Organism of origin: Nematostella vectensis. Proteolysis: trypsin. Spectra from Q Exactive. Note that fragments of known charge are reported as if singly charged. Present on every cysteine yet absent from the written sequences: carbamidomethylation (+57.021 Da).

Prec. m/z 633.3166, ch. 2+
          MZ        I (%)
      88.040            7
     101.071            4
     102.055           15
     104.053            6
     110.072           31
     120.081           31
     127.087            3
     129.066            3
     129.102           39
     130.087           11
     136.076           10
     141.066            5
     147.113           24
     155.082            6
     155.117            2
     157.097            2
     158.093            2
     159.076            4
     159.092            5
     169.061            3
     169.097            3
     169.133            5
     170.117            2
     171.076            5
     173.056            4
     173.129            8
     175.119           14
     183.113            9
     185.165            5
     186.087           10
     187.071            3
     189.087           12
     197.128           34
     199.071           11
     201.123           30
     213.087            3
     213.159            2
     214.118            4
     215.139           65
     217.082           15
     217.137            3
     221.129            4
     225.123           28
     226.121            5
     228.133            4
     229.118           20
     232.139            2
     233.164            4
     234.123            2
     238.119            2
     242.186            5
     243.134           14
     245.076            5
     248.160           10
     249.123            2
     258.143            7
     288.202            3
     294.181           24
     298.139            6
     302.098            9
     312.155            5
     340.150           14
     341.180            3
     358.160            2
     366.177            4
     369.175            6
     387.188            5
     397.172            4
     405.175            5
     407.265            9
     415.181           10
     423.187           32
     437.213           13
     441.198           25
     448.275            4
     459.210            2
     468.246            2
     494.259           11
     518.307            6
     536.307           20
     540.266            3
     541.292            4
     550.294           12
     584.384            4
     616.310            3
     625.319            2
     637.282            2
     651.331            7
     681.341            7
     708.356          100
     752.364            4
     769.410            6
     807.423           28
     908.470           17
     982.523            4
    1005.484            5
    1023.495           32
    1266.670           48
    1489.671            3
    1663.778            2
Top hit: ELDTVGDELFK - firm, 99%
Modifications: none; Error: -0.0 ppm; Source protein: Uncharacterized protein (NEMVEDRAFT_v1g160673, A7RMS6); Location: 389-399; Observed mass: 1264.619 Da; Order taken from the database: E1-L2
Marked peaks: 147.113: y1; 294.181: y2; 407.265: y3; 536.307: y4; 651.331: y5; 708.356: y6; 807.423: y7; 908.470: y8; 1023.495: y9; 243.134: b2; 358.160: b3; 459.210: b4; 129.102: y1-H2O; 130.087: y1-NH3; 1005.484: y9-H2O; 225.123: b2-H2O; 340.150: b3-H2O; 441.198: b4-H2O; 540.266: b5-H2O; 102.055: a1; 215.139: a2; 157.097: int(VG); 173.056: int(GD); 173.129: int(TV-CO); 183.113: int(TV-H2O); 189.087: int(DT-CO); 199.071: int(DT-H2O); 201.123: int(TV); 217.082: int(DT); 229.118: int(LD); 245.076: int(DE); 258.143: int(TVG); 302.098: int(GDE); 415.181: int(GDEL); 88.040: immonium D; 120.081: immonium F